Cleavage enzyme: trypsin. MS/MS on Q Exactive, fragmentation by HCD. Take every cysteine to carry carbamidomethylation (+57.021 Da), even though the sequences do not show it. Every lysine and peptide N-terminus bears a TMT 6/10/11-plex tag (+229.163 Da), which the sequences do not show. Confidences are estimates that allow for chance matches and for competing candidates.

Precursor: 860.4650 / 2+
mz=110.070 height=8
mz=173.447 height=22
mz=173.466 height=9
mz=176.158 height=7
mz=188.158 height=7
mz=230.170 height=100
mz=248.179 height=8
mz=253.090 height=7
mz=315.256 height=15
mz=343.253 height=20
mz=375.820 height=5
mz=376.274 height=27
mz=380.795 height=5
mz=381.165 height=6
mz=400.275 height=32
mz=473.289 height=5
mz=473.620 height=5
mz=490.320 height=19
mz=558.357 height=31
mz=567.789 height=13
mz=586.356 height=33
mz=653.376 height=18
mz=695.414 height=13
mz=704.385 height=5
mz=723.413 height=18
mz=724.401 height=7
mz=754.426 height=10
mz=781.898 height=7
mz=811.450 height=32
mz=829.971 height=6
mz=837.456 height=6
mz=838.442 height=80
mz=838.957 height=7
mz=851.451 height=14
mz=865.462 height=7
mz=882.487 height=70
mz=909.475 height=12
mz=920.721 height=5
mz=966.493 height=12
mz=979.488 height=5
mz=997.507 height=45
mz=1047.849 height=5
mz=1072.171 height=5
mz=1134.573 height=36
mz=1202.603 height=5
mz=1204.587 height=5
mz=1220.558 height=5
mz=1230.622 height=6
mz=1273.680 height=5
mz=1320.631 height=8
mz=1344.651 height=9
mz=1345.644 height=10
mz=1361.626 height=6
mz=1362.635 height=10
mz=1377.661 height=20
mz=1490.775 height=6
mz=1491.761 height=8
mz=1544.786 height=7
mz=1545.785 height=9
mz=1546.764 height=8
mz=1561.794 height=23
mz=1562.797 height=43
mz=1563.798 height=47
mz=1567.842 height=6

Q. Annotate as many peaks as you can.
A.
  376.274 y1
  490.320 y2
  653.376 y3
  754.426 y4
  811.450 y5
  882.487 y6
  997.507 y7
  1134.573 y8
  567.789 y8^2+
  1320.631 y9
  1377.661 y10
  343.253 b1
  400.275 b2
  586.356 b3
  723.413 b4
  838.442 b5
  909.475 b6
  966.493 b7
  1230.622 b9
  1344.651 b10
  473.289 y2-NH3
  865.462 y6-NH3
  979.488 y7-H2O
  315.256 a1
  558.357 a3
  695.414 a4
  851.451 precursor-H2O^2+
  253.090 int. HD
  381.165 int. GWH
  110.070 imm H
  230.170 cleaved tag
  1345.644 b10 isotope

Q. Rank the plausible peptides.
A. LGWHDAGTYNK
Conf.: confident, 99%

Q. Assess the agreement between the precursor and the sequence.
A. Calculation gives m/z 860.4646, hence an error of +0.5 ppm.

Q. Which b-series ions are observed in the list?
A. b1, b2, b3, b4, b5, b6, b7, b9 and b10.